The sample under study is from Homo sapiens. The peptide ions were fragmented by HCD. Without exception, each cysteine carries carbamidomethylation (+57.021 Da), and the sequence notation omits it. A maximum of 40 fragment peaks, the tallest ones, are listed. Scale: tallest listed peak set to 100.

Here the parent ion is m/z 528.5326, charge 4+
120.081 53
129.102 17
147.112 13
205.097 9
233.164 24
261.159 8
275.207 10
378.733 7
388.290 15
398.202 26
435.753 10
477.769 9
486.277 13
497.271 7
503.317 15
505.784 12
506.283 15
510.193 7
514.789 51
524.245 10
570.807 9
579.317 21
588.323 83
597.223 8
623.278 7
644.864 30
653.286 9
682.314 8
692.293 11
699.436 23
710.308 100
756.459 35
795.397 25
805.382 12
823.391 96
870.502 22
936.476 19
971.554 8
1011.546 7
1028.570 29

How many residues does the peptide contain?
20 residues.

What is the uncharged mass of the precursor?
2110.101 Da, which is the difference m/z − 1.00728 multiplied by 4.

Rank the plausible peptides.
1) LSHGEEGIIFGTNGPVDLKK (0.99)

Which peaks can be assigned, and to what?
- 120.081: imm F
- 129.102: y1-H2O
- 147.112: y1
- 205.097: internal FG
- 233.164: internal IF-CO
- 261.159: internal IF
- 275.207: y2
- 378.733: y7++
- 388.290: y3
- 435.753: y8++
- 477.769: y9-NH3++
- 486.277: y9++
- 503.317: y4
- 505.784: y10-H2O++
- 506.283: y10-H2O++ isotope
- 514.789: y10++
- 524.245: b5
- 579.317: y11-H2O++
- 588.323: y11++
- 644.864: y12++
- 653.286: b6
- 682.314: a7
- 692.293: b7-H2O
- 699.436: y6
- 710.308: b7
- 756.459: y7
- 795.397: a8
- 805.382: b8-H2O
- 823.391: b8
- 870.502: y8
- 936.476: b9
- 971.554: y9
- 1011.546: y10-NH3
- 1028.570: y10

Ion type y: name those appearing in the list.
y1, y2, y3, y4, y6, y7, y8, y9, y10, y11 and y12.

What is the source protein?
Caspase-3 (CASP3, P42574), residues 119 to 138.

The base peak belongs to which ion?
Peak m/z 710.308 -> b7: the first 7 residues (LSHGEEG), charge 1+.

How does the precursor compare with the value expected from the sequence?
Theoretical m/z 528.5337; mass error -2.2 ppm.